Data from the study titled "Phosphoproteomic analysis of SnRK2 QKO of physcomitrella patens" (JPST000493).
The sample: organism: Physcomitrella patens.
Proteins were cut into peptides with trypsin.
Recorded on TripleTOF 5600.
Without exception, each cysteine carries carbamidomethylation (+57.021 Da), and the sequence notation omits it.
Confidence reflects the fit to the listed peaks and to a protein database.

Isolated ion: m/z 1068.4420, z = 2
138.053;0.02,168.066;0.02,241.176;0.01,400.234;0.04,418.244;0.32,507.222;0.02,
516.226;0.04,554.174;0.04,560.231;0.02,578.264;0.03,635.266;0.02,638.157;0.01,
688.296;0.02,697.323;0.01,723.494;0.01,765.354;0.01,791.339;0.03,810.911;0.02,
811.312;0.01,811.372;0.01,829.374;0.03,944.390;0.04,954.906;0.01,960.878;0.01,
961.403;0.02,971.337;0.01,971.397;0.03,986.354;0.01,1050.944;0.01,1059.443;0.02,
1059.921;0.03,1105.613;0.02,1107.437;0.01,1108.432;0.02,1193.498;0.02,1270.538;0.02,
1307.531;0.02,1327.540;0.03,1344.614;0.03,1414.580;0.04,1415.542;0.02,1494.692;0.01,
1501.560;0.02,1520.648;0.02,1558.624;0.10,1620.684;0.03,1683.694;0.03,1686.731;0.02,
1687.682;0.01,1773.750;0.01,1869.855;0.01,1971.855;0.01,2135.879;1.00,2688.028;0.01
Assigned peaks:
mz,ion
2135.88,p+
1558.62,y13+
944.39,y7+
1414.58,y11+
1683.69,b16+
1327.54,y10+
578.26,b6+
791.34,b9-H2O+
829.37,y6+
1059.92,p-NH3++
1059.44,p-H2O++
1520.65,b15+
1270.54,y9+
1307.53,b13+
507.22,b5+
635.27,b7+
960.88,y17++
1107.44,y8+
1773.75,y16+
Proposed peptides:
1. TNFSGAGSSGYYDGRYW[Oxidation]TM [65%]
2. TNFSGAGSSGYYDGRYWTM[Oxidation] [35%]
The peaks do not settle the modification site.
Observed mass: 2134.869 Da